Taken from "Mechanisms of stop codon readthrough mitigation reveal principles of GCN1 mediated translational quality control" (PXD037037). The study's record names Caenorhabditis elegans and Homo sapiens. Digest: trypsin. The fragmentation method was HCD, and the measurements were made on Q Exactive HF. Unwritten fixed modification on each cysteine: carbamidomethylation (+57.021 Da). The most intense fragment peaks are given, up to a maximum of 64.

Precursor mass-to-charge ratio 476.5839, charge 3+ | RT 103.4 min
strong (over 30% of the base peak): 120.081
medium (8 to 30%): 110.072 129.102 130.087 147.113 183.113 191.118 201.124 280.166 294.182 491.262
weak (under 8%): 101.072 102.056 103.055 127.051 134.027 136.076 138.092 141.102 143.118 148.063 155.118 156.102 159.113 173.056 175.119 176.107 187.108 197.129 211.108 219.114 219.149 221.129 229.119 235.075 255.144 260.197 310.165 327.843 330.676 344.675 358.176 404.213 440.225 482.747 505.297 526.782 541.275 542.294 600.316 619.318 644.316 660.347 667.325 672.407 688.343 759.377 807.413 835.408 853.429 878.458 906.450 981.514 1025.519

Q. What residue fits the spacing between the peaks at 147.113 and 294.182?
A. The separation is 147.069, consistent with phenylalanine (F) at residue mass 147.068.

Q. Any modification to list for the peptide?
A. Modifications to report: none.

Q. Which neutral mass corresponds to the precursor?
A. A neutral mass of 1426.730 Da follows from (m/z − 1.00728) × 3.

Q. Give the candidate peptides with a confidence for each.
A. EVFAPARDTFFK (0.99)

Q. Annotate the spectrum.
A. 147.113 = y1+ | 294.182 = y2+ | 221.129 = y3++ | 542.294 = y4+ | 981.514 = y8+ | 491.262 = y8++ | 526.782 = y9++ | 600.316 = y10++ | 229.119 = b2+ | 129.102 = y1-H2O+ | 130.087 = y1-NH3+ | 482.747 = y8-NH3++ | 211.108 = b2-H2O+ | 358.176 = b3-H2O+ | 102.056 = a1+ | 201.124 = a2+ | 191.118 = int. FA-CO | 219.114 = int. FA | 440.225 = int. PARD | 541.275 = int. PARDT | 688.343 = int. PARDTF | 120.081 = immonium F

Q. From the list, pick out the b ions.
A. b2.

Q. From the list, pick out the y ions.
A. y1, y2, y3, y4, y8, y9 and y10.

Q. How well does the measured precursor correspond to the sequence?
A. Theoretical m/z 476.5821; mass error +3.8 ppm.

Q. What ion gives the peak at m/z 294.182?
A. At m/z 294.182: y2+, corresponding to the last 2 residues (FK), charge 1+.